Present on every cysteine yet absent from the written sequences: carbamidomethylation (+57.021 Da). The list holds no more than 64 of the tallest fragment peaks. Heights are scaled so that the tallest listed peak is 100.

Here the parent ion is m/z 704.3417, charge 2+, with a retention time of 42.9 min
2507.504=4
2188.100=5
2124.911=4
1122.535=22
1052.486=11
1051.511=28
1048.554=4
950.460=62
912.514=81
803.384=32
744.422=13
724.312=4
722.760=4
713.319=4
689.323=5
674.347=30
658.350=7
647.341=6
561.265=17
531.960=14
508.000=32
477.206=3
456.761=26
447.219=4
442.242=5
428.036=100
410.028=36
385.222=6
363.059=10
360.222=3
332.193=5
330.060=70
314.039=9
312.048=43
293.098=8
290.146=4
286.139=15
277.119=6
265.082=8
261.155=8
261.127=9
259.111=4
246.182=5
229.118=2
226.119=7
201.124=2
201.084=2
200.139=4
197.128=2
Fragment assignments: 261.155 y2; 286.139 b3; 332.193 y3; 447.219 y4; 561.265 y5; 674.347 y6; 803.384 y7; 950.460 y8; 1051.511 y9; 1122.535 y10
Ranked matches:
#1 GVEATFELNDANK (confidence 99%)
PTMs: none; Molecular formula: C60H94N16O23; Error: +0.8 ppm; Neutral mass: 1406.669 Da; Order not shown by the fragments: G1-E3, N12-K13

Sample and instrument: Protease: trypsin.